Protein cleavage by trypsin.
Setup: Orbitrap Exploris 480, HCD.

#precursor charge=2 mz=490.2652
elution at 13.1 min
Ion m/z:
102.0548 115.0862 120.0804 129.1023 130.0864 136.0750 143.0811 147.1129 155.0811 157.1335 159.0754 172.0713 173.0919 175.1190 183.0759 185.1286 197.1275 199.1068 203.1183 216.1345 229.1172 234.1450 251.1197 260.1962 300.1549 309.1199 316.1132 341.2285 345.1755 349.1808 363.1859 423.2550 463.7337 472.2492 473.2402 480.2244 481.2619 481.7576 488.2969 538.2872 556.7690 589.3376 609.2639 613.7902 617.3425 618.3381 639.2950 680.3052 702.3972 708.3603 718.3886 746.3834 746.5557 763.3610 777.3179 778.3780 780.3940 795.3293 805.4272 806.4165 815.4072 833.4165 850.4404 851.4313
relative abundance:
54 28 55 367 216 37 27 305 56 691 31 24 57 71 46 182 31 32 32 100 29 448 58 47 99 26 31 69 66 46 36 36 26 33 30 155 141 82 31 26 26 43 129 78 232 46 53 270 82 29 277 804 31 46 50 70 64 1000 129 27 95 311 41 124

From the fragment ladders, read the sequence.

The precursor at m/z 490.2652, charge 2+, has a neutral mass of 978.516 Da.

Reading from the C-terminal end, the y series starts at water plus a proton (19.018):
y1 147.1129: +128.0951 = K
y2 234.1450: +87.0321 = S
y3 363.1859: +129.0409 = E
y5 639.2950: +276.1091 = a gap, perhaps E + F
Step from the last y ion to MH+: 340.23 = a gap that this step does not resolve

Reading from the N-terminal end, the b series starts at a proton (1.007):
b2 185.1286: +184.1213 = a gap, perhaps A + L/I
b3 341.2285: +156.0999 = R
b4 488.2969: +147.0684 = F
b5 617.3425: +129.0456 = E
b6 746.3834: +129.0409 = E
b7 833.4165: +87.0331 = S
Beyond the last b ion, up to the whole peptide (MH+, less water): 128.10 = K

That gives {184.1213}RFEESK; these steps do not settle the rest.

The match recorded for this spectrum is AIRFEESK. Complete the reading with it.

184.1213: AI, 184.121 by calculation
The peptide's calculated mass is 978.513 Da.

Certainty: 99%
Assigned peaks: 102.0548 imm E | 120.0804 imm F | 129.1023 y1-H2O | 130.0864 y1-NH3 | 147.1129 y1 | 157.1335 a2 | 185.1286 b2 | 216.1345 y2-H2O | 234.1450 y2 | 341.2285 b3 | 345.1755 y3-H2O | 363.1859 y3 | 481.2619 precursor-H2O²⁺ | 481.7576 precursor-NH3²⁺ | 488.2969 b4 | 617.3425 b5 | 639.2950 y5 | 718.3886 a6 | 746.3834 b6 | 778.3780 y6-NH3 | 815.4072 b7-H2O | 833.4165 b7
Probably co-isolated: AIDAEMSSR [z=2] - 175.1190 y1 | 300.1549 b3 | 349.1808 y3 | 480.2244 y4 | 609.2639 y5 | 680.3052 y6 | 795.3293 y7